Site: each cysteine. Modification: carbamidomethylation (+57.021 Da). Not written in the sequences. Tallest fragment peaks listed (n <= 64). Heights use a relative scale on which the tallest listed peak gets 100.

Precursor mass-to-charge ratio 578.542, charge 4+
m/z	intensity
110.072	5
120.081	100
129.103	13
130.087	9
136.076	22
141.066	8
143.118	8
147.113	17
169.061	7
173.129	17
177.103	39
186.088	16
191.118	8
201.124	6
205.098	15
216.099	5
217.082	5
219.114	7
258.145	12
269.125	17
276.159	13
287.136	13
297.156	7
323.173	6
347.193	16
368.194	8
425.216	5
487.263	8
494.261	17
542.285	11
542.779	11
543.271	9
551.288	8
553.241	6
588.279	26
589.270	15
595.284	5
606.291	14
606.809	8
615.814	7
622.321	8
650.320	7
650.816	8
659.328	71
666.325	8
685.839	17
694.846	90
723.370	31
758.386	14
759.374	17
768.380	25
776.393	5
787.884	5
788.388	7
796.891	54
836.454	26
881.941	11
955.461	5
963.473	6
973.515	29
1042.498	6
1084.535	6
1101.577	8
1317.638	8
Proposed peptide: ANTVYGLGFASEQHLTQFAEK
Match probability: 99%
Modified residues: none
Elemental formula: C104H155N27O33
Calculated monoisotopic mass: 2310.1281 Da
Share of listed intensity explained: 93%
Backbone bonds with an ion: 19 of 20
Protein match: Homer protein homolog 3 (HOMER3, Q9NSC5)
Measured neutral mass: 2310.139 Da
Annotation: imm H 110.072 | imm F 120.081 | y1-H2O 129.103 | y1-NH3 130.087 | imm Y 136.076 | y1 147.113 | b2-NH3 169.061 | TV-CO internal 173.129 | GF-CO internal 177.103 | b2 186.088 | FA-CO internal 191.118 | TV internal 201.124 | GF internal 205.098 | NT internal 216.099 | SE internal 217.082 | FA internal 219.114 | y2-H2O 258.145 | b3-H2O 269.125 | y2 276.159 | b3 287.136 | y3 347.193 | b4-H2O 368.194 | y8++ 487.263 | y4 494.261 | y9-H2O++ 542.285 | y9-NH3++ 542.779 | y9++ 551.288 | b6-H2O 588.279 | b6-NH3 589.270 | b6 606.291 | y10-H2O++ 606.809 | y10++ 615.814 | y5 622.321 | y11-H2O++ 650.320 | y11-NH3++ 650.816 | y11++ 659.328 | y12-H2O++ 685.839 | y12++ 694.846 | y6 723.370 | b8-H2O 758.386 | b8-NH3 759.374 | y13++ 768.380 | b8 776.393 | y14-H2O++ 787.884 | y14-H2O++ isotope 788.388 | y14++ 796.891 | y7 836.454 | y16++ 881.941 | y17++ 963.473 | y8 973.515 | y9-NH3 1084.535 | y9 1101.577 | y11 1317.638

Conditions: The sample was taken from Homo sapiens. Peptides were produced with trypsin as the protease. Dissociation method: HCD.